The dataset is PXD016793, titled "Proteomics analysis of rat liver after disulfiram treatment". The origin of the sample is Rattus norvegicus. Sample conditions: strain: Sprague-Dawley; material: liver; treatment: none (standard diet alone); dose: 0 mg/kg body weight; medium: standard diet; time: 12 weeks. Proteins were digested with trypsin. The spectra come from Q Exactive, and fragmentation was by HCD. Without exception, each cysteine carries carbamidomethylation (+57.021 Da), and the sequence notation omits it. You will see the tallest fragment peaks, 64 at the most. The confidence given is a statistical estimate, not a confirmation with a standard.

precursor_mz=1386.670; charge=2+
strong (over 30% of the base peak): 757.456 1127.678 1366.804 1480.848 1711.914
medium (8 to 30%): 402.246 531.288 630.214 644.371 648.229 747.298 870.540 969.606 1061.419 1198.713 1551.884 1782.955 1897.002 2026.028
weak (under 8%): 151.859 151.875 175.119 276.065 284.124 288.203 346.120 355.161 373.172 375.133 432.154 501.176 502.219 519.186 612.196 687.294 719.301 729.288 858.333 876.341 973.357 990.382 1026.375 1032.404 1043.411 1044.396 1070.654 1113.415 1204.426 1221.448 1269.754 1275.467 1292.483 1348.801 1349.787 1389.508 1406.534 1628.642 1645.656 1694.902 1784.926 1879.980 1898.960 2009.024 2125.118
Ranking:
1. DCVGSEVENACANPAAGTVILLENLR (0.99)
Modified residues: only the fixed ones
Chemical formula: C114H190N34O42S2
Matched intensity: 94%
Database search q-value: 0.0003
Protein's organism: Rattus norvegicus
Measured neutral mass: 2771.325 Da
Peak assignments: y(1) 175.119 | y(2) 288.203 | y(3) 402.246 | y(4) 531.288 | y(5) 644.371 | y(6) 757.456 | y(7) 870.540 | y(8) 969.606 | y(9) 1070.654 | y(10) 1127.678 | y(11) 1198.713 | y(12) 1269.754 | y(13) 1366.804 | y(14) 1480.848 | y(15) 1551.884 | y(16) 1711.914 | y(17) 1782.955 | y(18) 1897.002 | y(19) 2026.028 | y(20) 2125.118 | b(2) 276.065 | b(3) 375.133 | b(4) 432.154 | b(5) 519.186 | b(6) 648.229 | b(7) 747.298 | b(8) 876.341 | b(9) 990.382 | b(10) 1061.419 | b(11) 1221.448 | b(12) 1292.483 | b(13) 1406.534 | b(16) 1645.656 | y(13)-H2O 1348.801 | y(13)-NH3 1349.787 | y(16)-NH3 1694.902 | y(18)-NH3 1879.980 | y(19)-NH3 2009.024 | b(5)-H2O 501.176 | b(6)-H2O 630.214 | b(7)-H2O 729.288 | b(8)-H2O 858.333 | b(9)-NH3 973.357 | b(10)-H2O 1043.411 | b(10)-NH3 1044.396 | b(11)-NH3 1204.426 | b(12)-NH3 1275.467 | b(13)-NH3 1389.508 | b(16)-NH3 1628.642 | a(7) 719.301 | internal-NAC 346.120 | internal-VGSE 373.172